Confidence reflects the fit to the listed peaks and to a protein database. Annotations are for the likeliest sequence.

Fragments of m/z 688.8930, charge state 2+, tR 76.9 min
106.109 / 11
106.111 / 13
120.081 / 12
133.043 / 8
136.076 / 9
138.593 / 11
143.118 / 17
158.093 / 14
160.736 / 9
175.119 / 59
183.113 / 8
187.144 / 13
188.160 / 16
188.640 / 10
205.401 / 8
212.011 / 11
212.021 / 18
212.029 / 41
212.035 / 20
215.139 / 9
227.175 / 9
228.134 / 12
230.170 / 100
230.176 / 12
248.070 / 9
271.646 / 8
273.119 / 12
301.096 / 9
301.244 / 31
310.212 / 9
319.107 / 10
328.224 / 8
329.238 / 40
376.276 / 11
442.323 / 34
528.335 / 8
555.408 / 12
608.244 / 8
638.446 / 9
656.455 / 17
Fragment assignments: 133.043: imm(C(cam)) | 158.093: y1-NH3 | 175.119: y1 | 230.170: intact tag | 273.119: y2-NH3 | 301.096: internal C[Carbamidomethyl]SA-H2O | 301.244: a1 | 310.212: internal LIT-H2O | 319.107: internal C[Carbamidomethyl]SA | 328.224: internal LIT | 329.238: b1 | 442.323: b2 | 555.408: b3 | 608.244: y5 | 638.446: b4-H2O | 656.455: b4
Rank 1: [TMT6plex]-VLITIC[Carbamidomethyl]SADR, high
Molecular formula: C56[13C]4H106N15[15N]O18S; Monoisotopic mass: 1375.7696 Da; Precursor error: +1.3 ppm; Explained intensity: 56%; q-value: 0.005; Observed mass: 1375.771 Da; Residues whose order the peaks leave open: C6-D9

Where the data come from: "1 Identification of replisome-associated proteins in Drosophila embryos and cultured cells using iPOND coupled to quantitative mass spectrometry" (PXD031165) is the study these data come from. The sample was sourced from Drosophila melanogaster. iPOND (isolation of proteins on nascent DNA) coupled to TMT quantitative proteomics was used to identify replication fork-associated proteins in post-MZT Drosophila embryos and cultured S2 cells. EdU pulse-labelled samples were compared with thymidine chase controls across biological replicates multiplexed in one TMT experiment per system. The protease here was trypsin. Spectra were acquired by HCD fragmentation.